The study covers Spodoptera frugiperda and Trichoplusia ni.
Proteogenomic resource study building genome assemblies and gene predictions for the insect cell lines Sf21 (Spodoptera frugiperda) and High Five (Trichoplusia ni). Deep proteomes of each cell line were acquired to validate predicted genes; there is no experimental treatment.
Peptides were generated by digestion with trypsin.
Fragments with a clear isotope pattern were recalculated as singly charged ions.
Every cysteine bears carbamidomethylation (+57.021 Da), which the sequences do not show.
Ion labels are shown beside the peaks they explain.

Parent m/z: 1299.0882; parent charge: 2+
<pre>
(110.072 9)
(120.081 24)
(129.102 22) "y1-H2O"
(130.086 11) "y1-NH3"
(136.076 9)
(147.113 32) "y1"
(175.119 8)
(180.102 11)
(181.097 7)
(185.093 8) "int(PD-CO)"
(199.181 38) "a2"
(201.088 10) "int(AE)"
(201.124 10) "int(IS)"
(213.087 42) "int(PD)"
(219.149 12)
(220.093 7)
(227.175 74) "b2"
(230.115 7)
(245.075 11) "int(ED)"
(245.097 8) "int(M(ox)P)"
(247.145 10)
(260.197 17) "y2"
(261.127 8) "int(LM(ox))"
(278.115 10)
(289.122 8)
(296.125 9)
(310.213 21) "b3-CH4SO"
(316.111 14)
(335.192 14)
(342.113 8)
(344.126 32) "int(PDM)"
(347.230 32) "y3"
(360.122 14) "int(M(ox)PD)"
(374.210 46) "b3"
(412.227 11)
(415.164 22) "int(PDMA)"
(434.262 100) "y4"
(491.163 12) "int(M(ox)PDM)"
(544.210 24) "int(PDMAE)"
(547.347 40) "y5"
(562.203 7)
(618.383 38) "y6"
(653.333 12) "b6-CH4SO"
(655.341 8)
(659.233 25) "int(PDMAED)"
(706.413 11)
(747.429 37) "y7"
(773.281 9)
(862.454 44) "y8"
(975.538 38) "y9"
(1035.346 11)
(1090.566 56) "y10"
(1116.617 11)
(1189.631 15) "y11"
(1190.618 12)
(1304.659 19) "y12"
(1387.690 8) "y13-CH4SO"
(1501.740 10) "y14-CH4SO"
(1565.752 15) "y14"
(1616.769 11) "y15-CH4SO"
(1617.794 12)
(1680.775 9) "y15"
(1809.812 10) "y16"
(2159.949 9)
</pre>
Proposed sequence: LLM(ox)PDMAEDNM(ox)DVDIDEAISSLK - 95%; alternatively LLMPDM(ox)AEDNM(ox)DVDIDEAISSLK - 5%
The doubt is over which residue is modified.
PTMs: oxidation on M3 and oxidation on M11 | Formula: C107H177N25O43S3 | Calculated monoisotopic mass: 2596.1594 Da | Explained intensity: 79% | Bond coverage: 17 of 22 | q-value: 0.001 | From protein: SFRICE_020470 (LOC118262469, A0A2H1W7U5) | Organism: Spodoptera frugiperda | Precursor neutral mass: 2596.162 Da | Residues whose order the peaks leave open: P4-A7, N10-M11